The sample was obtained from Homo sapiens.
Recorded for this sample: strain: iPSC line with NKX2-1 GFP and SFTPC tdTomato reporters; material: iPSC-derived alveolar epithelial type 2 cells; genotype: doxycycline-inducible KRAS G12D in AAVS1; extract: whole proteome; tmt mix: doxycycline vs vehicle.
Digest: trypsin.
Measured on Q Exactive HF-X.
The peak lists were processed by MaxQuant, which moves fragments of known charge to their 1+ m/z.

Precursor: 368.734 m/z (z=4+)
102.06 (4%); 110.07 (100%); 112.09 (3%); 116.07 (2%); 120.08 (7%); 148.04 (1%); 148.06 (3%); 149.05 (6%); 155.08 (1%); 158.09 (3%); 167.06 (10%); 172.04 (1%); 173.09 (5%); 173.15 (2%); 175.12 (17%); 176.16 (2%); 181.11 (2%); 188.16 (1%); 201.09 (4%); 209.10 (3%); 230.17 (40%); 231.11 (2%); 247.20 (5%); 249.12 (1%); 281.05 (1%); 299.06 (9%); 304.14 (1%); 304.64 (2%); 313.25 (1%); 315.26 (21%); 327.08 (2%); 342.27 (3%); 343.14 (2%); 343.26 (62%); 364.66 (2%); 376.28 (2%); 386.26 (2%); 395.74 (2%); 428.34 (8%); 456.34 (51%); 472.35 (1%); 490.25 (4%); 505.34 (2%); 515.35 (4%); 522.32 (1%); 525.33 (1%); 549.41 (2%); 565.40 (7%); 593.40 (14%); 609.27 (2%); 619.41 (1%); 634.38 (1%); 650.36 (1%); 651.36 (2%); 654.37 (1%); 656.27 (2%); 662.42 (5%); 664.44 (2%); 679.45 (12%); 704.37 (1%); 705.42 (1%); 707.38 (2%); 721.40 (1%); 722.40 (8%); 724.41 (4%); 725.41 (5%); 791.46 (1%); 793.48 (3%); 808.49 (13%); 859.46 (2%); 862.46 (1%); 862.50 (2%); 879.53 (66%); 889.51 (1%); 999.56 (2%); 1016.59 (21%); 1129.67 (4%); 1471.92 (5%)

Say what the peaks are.
y1 +R: 175.12
y3 +FK(+229.16): 679.45
y4 +E: 808.49
y5 +A: 879.53
y6 +H: 1016.59
y7 +L: 1129.67
b1 +(+229.16)-L: 343.26
b2 +L: 456.34
b3 +H: 593.40
b4 +A: 664.44
b5 +E: 793.48
y1-NH3: 158.09
y2-NH3: 515.35
y3-NH3: 662.42
y4-NH3: 791.46
y4-H2O(2+): 395.74
y5-NH3: 862.50
y6-NH3: 999.56
a1: 315.26
a2: 428.34
a3: 565.40
precursor: 1471.92
internal AE-CO: 173.09
internal HA-CO: 181.11
internal AE: 201.09
internal HA: 209.10
internal FK(+229.16): 505.34
internal EFK(+229.16): 634.38
internal AEFK(+229.16): 705.42
imm E: 102.06
imm H: 110.07
imm R-NH3: 112.09
imm F: 120.08
cleaved tag: 230.17

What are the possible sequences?
(+229.16)-LLHAEFK(+229.16)R (confidence 0.99)

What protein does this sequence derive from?
S phase cyclin A-associated protein in the endoplasmic reticulum (SCAPER, Q9BY12), residues 598 to 605.

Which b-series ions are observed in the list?
b1, b2, b3, b4 and b5.